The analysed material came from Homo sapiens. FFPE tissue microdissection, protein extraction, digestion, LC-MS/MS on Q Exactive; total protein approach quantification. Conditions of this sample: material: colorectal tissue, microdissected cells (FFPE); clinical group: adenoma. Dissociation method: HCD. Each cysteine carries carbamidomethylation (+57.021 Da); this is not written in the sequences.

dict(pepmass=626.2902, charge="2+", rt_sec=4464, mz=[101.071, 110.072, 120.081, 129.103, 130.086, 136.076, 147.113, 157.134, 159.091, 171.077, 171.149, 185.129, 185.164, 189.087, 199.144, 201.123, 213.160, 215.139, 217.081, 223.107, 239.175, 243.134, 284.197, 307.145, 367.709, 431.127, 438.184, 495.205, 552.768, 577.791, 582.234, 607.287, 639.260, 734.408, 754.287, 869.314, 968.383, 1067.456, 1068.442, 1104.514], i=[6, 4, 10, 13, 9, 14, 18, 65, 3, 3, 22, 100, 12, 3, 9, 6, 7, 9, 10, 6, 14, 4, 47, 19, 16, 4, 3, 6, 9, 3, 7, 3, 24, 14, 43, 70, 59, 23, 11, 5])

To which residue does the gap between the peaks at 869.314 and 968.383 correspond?
Measured gap 99.069 versus residue mass 99.068: a match to valine (V).

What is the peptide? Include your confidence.
ALVVDN(deam)GSGMCK
Match confidence: confident, 99%

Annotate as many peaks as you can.
147.11 (y1+), 307.15 (y2+), 438.18 (y3+), 495.21 (y4+), 582.23 (y5+), 639.26 (y6+), 754.29 (y7+), 869.31 (y8+), 968.38 (y9+), 1067.46 (y10+), 185.13 (b2+), 284.20 (b3+), 129.10 (y1-H2O+), 130.09 (y1-NH3+), 157.13 (a2+), 171.15 (internal VV-CO), 185.16 (internal LV-CO), 199.14 (internal VV), 213.16 (internal LV)

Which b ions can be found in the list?
b2 and b3.

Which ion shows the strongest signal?
m/z 185.129 represents b2+, namely the first 2 residues (AL), charge 1+.

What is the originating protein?
Actin, cytoplasmic 1 (ACTB, P60709), residues 7 to 18 (not unique: other genes encoding it, 1).

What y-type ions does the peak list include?
y1, y2, y3, y4, y5, y6, y7, y8, y9 and y10.